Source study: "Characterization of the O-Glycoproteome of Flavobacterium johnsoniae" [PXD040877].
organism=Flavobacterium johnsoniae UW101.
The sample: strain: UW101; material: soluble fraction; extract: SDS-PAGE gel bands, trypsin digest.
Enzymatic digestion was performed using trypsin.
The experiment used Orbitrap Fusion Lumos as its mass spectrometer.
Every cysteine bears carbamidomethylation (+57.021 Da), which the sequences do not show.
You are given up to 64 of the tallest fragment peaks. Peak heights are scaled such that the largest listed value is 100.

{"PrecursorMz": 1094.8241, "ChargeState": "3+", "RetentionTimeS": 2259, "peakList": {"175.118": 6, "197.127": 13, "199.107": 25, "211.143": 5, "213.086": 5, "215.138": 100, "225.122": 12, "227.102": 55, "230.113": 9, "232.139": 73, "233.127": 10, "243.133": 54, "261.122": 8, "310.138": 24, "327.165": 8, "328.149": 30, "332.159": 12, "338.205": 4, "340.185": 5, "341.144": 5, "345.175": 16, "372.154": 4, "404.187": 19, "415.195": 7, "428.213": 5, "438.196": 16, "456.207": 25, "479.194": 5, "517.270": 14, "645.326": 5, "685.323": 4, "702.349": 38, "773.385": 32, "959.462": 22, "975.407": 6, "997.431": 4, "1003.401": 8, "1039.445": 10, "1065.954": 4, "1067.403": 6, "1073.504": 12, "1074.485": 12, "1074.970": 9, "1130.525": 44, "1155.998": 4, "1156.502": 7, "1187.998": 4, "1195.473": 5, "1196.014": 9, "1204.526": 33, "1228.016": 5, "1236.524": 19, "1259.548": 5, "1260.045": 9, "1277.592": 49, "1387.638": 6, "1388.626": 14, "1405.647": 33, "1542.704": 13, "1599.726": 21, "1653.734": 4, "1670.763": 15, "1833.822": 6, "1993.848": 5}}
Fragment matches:
| m/z | ion |
|---|---|
| 175.12 | y1 |
| 232.14 | y2 |
| 404.19 | y4 |
| 517.27 | y5 |
| 645.33 | y6 |
| 702.35 | y7 |
| 773.39 | y8 |
| 959.46 | y9 |
| 1073.50 | y10 |
| 1130.53 | y11 |
| 1277.59 | y12 |
| 1405.65 | y13 |
| 1542.70 | y14 |
| 1599.73 | y15 |
| 1670.76 | y16 |
| 1833.82 | y17 |
| 1993.85 | y18 |
| 997.43 | y18^2+ |
| 1188.00 | y21^2+ |
| 1236.52 | y22^2+ |
| 243.13 | b2 |
| 685.32 | y7-NH3 |
| 1387.64 | y13-H2O |
| 1388.63 | y13-NH3 |
| 1653.73 | y16-NH3 |
| 1156.00 | y21-CH4SO^2+ |
| 1204.53 | y22-CH4SO^2+ |
| 1228.02 | y22-NH3^2+ |
| 225.12 | b2-H2O |
| 338.21 | b3-H2O |
| 215.14 | a2 |
| 199.11 | PE-CO internal |
| 211.14 | LP internal |
| 227.10 | PE internal |
| 230.11 | TQ internal |
| 233.13 | PY-CO internal |
| 261.12 | PY internal |
| 310.14 | PET-H2O internal |
| 327.17 | TQP internal |
| 328.15 | PET internal |
| 332.16 | PYA internal |
| 340.19 | LPE internal |
| 456.21 | PETQ internal |
| 479.19 | PYAM[+15.9949] internal |
| 1156.50 | y21-CH4SO^2+ iso1 |
Hits:
* EILPETQPYAM[+15.9949]CYAGHQFGNWAGQLGDGR (secure)
Calculated mass: 3281.4659 Da | Precursor error: -4.7 ppm | Explained intensity: 85% | Bond coverage: 20 of 28 | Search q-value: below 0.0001 | From protein: Protein nucleotidyltransferase YdiU (ydiU, A5FG48)